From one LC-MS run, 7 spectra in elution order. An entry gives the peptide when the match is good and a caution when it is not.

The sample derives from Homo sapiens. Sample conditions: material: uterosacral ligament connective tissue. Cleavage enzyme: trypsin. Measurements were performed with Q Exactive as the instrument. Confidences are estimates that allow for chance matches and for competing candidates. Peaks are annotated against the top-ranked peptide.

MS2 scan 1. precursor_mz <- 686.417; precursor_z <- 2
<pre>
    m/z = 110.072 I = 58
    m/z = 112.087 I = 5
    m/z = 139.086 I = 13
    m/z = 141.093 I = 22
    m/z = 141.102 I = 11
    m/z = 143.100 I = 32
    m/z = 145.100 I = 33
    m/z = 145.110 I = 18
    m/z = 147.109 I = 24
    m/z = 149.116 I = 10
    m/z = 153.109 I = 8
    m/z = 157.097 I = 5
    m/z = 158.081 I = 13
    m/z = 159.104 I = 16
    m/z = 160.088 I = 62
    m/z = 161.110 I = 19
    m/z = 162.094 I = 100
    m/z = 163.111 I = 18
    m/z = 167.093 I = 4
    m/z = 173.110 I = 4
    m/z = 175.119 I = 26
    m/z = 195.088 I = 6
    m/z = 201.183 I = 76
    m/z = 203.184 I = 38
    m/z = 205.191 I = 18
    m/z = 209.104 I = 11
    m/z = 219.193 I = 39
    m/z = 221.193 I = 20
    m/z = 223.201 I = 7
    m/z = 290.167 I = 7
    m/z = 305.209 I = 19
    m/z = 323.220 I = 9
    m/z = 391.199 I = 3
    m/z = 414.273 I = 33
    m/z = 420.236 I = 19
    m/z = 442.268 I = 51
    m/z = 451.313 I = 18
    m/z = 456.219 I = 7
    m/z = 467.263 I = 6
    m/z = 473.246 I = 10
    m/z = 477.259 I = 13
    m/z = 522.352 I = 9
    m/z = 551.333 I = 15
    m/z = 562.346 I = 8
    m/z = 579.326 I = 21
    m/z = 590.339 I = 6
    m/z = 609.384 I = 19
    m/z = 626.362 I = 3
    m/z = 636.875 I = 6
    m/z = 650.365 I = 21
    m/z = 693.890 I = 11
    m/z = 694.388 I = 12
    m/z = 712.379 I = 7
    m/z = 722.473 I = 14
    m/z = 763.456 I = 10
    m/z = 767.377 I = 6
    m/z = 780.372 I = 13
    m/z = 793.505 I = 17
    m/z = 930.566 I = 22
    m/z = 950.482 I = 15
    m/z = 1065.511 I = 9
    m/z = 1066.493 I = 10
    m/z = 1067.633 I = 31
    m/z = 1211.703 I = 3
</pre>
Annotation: 110.07: immonium H, 442.27: b1, 414.27: a1, 930.57: y6, 579.33: b2, 650.37: b3, 609.38: y3, 305.21: cleaved tag, 451.31: y1, 793.51: y5, 551.33: a2, 722.47: y4, 763.46: b4, 522.35: y2
Sequence: [iTRAQ8plex]-HHAISAK[iTRAQ8plex], secure, 99%
Molecular formula: C47[13C]14H102N18[15N]2O15
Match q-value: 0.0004

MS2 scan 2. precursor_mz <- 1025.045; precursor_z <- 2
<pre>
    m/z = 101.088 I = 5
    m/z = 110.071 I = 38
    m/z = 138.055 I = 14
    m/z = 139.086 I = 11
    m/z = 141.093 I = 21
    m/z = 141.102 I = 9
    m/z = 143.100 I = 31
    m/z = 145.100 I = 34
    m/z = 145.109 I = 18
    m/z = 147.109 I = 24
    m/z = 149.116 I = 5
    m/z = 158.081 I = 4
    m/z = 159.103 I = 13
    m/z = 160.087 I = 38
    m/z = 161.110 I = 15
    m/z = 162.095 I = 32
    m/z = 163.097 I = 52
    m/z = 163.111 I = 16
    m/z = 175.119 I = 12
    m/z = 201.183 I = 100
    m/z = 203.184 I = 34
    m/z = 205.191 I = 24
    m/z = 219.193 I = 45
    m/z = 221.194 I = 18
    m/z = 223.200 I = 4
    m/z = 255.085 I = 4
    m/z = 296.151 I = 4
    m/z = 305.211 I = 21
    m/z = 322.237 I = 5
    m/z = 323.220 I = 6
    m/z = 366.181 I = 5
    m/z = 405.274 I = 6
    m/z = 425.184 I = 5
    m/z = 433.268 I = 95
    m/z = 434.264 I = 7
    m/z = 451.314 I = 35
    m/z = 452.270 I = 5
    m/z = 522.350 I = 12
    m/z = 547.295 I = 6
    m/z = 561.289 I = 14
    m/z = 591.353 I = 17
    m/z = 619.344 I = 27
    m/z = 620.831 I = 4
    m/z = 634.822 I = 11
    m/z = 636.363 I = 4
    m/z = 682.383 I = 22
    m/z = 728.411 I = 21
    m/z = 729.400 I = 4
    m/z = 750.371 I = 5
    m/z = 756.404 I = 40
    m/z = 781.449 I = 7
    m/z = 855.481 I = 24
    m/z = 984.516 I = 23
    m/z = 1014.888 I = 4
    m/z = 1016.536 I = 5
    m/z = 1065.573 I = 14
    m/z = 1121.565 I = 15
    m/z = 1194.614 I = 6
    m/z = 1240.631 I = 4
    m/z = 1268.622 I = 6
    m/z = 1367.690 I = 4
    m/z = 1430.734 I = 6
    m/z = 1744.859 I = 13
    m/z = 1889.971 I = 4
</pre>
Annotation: 433.27: b1, 756.40: b3, 110.07: immonium H, 451.31: y1, 619.34: b2, 984.52: b5, 682.38: y3, 305.21: cleaved tag, 728.41: a3, 591.35: a2, 1121.57: b6, 561.29: b6++, 1065.57: y6, 522.35: y2, 634.82: b7++, 781.45: y4, 1430.73: y9, 405.27: a1, 1268.62: b7, 1194.61: y7, 1016.54: parent-NH3++, 1367.69: b8
Sequence: [iTRAQ8plex]-QWHVEHFVC[Carbamidomethyl]AK[iTRAQ8plex], secure, 99%
Molecular formula: C80[13C]14H141N25[15N]2O22S
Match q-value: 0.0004

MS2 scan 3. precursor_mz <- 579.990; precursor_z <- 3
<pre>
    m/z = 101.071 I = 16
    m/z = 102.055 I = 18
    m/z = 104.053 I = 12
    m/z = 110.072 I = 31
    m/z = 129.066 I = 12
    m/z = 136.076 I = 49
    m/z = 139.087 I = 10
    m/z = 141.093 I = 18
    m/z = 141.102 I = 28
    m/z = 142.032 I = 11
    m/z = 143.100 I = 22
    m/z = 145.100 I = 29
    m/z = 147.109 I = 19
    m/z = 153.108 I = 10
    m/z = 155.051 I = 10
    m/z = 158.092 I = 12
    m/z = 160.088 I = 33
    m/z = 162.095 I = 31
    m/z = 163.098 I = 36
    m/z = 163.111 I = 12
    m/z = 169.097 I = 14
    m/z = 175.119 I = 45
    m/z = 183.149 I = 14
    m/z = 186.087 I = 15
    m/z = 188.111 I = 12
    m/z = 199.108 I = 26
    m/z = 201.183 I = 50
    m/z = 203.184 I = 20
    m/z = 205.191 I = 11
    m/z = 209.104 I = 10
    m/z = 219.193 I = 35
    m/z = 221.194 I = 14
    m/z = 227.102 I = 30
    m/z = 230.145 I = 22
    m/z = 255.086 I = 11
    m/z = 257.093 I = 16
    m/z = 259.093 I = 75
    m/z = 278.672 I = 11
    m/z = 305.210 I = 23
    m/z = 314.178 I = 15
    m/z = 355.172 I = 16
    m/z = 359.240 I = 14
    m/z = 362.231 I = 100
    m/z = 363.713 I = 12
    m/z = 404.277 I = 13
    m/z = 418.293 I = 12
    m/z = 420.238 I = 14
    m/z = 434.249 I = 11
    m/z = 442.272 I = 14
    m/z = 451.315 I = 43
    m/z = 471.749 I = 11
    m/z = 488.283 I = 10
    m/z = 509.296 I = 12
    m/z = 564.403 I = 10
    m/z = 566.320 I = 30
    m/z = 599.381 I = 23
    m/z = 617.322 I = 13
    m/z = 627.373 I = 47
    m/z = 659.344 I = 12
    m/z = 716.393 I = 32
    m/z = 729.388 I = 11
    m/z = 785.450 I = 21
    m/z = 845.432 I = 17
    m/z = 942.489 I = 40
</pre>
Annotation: 362.23: b1, 627.37: b4, 175.12: y1, 942.49: y8, 716.39: y6, 599.38: a4, 102.06: immonium E, 845.43: y7, 359.24: y3, 617.32: y5, 158.09: y1-NH3, 471.75: y8++, 488.28: y4
Sequence: [iTRAQ8plex]-GPPAPAPEVEELAR as its M+1 isotope, secure, 99%
Molecular formula: C70[13C]7H125N20[15N]O24
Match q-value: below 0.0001

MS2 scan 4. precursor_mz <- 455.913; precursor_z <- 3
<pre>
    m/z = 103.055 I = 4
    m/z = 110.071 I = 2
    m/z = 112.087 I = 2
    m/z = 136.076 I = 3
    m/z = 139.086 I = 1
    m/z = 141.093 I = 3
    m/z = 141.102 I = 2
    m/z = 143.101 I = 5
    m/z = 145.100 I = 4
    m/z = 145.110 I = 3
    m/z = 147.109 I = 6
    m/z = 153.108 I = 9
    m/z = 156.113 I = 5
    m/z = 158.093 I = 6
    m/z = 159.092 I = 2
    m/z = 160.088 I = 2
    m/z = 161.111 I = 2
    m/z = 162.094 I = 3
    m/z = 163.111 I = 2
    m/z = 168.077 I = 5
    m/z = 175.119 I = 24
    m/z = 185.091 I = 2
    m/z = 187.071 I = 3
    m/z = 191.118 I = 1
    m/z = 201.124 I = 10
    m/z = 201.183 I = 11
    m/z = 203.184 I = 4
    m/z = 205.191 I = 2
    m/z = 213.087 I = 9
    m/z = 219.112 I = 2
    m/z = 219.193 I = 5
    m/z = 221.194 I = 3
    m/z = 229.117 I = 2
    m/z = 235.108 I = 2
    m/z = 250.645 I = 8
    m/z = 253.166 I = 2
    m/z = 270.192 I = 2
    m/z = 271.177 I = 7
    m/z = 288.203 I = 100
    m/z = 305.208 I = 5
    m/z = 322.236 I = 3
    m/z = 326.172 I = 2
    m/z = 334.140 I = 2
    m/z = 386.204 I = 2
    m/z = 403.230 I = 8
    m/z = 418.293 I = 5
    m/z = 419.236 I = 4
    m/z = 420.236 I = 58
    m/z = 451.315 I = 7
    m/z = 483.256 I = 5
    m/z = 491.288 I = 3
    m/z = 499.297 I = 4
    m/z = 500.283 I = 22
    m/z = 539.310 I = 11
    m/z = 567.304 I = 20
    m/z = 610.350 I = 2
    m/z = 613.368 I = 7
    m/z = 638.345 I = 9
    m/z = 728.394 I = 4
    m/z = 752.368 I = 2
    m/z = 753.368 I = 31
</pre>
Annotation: 288.20: y2, 420.24: b1, 753.37: b4, 175.12: y1, 500.28: y4, 567.30: b2, 539.31: a2, 201.12: int. DI-CO, 213.09: int. PN[Deamidated], 638.35: b3, 250.65: y4++, 403.23: y3, 271.18: y2-NH3, 613.37: y5, 158.09: y1-NH3, 483.26: y4-NH3, 728.39: y6, 187.07: int. AD, 229.12: int. DI, 610.35: a3, 112.09: immonium R-NH3, 185.09: int. PN[Deamidated]-CO, 334.14: int. FAD, 270.19: y2-H2O, 326.17: int. DIP, 219.11: int. FA, 386.20: y3-NH3, 191.12: int. FA-CO
Sequence: [iTRAQ8plex]-DFADIPN[Deamidated]LR, secure, 99%
Molecular formula: C54[13C]7H96N15[15N]O19
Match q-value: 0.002

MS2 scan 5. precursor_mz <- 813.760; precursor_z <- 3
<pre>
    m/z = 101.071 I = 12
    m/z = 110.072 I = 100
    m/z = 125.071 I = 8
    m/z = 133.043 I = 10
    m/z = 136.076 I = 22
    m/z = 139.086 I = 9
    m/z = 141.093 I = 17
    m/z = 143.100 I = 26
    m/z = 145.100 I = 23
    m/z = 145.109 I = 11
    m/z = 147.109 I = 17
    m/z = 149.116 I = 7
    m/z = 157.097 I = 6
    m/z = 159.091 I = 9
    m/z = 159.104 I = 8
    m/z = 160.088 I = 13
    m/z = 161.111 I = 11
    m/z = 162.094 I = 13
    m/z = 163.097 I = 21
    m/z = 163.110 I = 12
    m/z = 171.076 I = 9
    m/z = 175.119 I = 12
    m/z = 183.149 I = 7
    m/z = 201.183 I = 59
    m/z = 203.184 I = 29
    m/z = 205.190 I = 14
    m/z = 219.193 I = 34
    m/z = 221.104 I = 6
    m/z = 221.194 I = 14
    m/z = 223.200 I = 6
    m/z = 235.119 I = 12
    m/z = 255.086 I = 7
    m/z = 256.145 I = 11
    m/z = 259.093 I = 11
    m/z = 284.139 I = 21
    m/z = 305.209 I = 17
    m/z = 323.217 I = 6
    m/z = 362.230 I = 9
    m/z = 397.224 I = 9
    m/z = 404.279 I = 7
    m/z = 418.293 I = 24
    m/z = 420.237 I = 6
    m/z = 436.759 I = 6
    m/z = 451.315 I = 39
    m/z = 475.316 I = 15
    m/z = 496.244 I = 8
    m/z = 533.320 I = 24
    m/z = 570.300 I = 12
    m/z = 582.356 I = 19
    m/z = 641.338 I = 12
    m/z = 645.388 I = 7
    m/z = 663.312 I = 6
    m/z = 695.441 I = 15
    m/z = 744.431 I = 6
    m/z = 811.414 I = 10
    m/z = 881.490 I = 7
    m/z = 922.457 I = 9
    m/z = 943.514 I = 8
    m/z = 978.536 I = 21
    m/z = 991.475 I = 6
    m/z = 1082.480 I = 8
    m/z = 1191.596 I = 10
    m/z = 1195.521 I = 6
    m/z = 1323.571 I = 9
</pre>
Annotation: 110.07: immonium H, 451.32: y1, 418.29: b1, 533.32: b2, 582.36: y2, 305.21: cleaved tag, 695.44: y3, 101.07: immonium Q, 133.04: immonium C(cam), 159.09: immonium W, 922.46: b5, 397.22: int. PWL, 1082.48: b6
Sequence: [iTRAQ8plex]-LDC[Carbamidomethyl]TQC[Carbamidomethyl]LQHPWLMK[iTRAQ8plex] as its M+1 isotope, secure, 98%
Molecular formula: C93[13C]14H172N28[15N]2O28S3
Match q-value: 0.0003

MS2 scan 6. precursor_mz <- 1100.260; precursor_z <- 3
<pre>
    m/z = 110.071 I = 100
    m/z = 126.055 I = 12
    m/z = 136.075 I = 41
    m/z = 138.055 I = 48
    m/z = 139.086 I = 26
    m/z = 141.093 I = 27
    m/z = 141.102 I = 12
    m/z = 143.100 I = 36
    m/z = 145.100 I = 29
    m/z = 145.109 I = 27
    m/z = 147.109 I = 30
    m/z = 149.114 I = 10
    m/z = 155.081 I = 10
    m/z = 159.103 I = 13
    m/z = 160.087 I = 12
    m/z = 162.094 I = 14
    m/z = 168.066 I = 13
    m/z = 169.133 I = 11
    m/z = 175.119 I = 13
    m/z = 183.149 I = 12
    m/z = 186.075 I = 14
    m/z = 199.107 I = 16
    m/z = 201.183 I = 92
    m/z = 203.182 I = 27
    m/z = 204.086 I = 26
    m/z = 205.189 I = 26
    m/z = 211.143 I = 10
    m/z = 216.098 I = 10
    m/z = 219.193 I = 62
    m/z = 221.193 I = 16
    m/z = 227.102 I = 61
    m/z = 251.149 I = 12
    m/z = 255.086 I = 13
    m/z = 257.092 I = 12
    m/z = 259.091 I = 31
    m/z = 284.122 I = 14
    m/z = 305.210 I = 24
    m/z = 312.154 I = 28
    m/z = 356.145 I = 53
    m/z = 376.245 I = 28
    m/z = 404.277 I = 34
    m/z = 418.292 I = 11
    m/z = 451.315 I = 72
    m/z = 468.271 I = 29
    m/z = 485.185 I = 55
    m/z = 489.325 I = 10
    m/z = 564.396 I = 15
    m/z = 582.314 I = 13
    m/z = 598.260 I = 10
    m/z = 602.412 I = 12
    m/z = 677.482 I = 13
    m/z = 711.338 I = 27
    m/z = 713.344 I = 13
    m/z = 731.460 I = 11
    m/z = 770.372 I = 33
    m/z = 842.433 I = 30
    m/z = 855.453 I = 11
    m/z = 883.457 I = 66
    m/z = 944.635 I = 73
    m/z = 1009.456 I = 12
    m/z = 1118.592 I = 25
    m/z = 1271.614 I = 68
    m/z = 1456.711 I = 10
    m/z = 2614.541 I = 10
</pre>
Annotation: 110.07: immonium H, 944.64: y6, 451.32: y1, 883.46: b5, 136.08: immonium Y, 770.37: b4, 468.27: b1, 312.15: int. PVD, 305.21: cleaved tag, 564.40: y2, 713.34: b3, 582.31: b2, 677.48: y3, 1456.71: b10
Sequence: [iTRAQ8plex]-YNMGLPVDFDQYNELHLPAVILK[iTRAQ8plex] as its M+1 isotope, favoured, 65%; alternatively [iTRAQ8plex]-YNMGLPVDFDQYN[Deamidated]ELHLPAVILK[iTRAQ8plex], outside chance, 20%; alternatively [iTRAQ8plex]-YNMGLPVDFDQ[Deamidated]YNELHLPAVILK[iTRAQ8plex], outside chance, 5%

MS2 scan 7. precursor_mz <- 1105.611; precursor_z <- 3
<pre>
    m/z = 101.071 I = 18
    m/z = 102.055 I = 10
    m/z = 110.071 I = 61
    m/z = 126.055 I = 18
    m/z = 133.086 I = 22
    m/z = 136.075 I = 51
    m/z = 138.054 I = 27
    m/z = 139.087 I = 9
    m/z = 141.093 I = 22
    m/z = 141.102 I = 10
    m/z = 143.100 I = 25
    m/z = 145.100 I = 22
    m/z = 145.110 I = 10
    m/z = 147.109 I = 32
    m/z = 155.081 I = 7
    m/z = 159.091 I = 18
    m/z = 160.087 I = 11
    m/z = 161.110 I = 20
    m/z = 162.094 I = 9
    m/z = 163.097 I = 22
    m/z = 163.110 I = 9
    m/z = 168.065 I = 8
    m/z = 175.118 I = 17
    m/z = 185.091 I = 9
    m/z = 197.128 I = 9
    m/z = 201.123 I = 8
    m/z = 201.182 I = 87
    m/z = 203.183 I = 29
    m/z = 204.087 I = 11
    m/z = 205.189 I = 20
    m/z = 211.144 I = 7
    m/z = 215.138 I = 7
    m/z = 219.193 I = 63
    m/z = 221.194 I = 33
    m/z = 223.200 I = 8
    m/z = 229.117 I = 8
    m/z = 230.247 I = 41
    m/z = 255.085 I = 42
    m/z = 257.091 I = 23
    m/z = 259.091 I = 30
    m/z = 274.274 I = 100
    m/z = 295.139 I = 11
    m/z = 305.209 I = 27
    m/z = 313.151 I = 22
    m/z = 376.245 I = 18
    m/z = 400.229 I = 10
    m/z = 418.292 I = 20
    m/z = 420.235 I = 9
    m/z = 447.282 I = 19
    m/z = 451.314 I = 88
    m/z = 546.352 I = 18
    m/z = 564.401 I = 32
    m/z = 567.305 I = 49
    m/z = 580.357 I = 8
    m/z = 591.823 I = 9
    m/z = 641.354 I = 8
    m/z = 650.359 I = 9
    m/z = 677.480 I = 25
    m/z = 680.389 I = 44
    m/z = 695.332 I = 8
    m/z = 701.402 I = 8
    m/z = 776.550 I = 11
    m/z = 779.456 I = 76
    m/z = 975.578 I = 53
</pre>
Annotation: 451.31: y1, 779.46: b4, 975.58: b6, 136.08: immonium Y, 567.31: b2, 680.39: b3, 564.40: y2, 305.21: cleaved tag, 677.48: y3, 313.15: int. PTN, 295.14: int. PTN-H2O, 776.55: y4
Sequence: [iTRAQ8plex]-FDLVPVPTNLYGDFFTGDAYVILK[iTRAQ8plex] as its M+2 isotope, favoured, 80%; alternatively [iTRAQ8plex]-FDLVPVPTN[Deamidated]LYGDFFTGDAYVILK[iTRAQ8plex] as its M+1 isotope, outside chance, 10%